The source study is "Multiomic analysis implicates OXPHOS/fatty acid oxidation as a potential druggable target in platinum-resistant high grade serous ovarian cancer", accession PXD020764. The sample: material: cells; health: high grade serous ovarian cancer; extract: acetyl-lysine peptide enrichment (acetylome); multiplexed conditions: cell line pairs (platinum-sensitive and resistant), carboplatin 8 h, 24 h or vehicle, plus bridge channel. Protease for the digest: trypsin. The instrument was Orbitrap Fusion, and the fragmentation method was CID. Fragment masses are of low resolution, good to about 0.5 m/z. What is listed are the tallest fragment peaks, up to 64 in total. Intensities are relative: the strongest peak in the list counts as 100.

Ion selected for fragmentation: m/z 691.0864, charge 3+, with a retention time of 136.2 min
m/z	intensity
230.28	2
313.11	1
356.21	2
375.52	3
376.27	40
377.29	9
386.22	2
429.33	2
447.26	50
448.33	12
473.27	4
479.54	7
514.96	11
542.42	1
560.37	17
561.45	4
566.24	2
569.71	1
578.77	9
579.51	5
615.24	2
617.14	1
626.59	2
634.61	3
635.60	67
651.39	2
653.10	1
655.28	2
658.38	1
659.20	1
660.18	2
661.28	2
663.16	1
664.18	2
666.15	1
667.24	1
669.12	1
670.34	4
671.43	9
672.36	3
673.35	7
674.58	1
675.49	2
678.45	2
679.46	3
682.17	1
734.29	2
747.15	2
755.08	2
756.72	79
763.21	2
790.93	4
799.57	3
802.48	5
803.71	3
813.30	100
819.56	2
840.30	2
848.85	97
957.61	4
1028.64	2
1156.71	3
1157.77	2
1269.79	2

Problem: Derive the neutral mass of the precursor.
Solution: Evaluating 3 × (m/z − 1.00728) gives 2070.237 Da.

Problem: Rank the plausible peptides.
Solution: (+229.16)-LTDLDK(+42.01)AQLLEIAK(+229.16) (high)

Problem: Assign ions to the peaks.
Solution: b12++ (813.30), b13++ (848.85), b11++ or y11++ (756.72), b9++ (635.60), y2 (447.26), y1 (376.27), y3 (560.37), y2 M+1 (448.33), b7++ (514.96), b8++ (578.77), y4-H2O (671.43), y1 M+1 (377.29), y5 (802.48), y3 M+1 (561.45), b6 (957.61), b8 (1156.71), b7 (1028.64), b9 (1269.79), b8 M+1 (1157.77)

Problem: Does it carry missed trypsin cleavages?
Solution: No site was missed.

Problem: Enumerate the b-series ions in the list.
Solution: b6, b7, b8, b9, b12 and b13.

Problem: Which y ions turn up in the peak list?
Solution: y1, y2, y3 and y5.

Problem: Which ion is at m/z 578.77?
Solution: The signal at m/z 578.77 corresponds to b8++, namely the first 8 residues (LTDLDKAQ), charge 2+.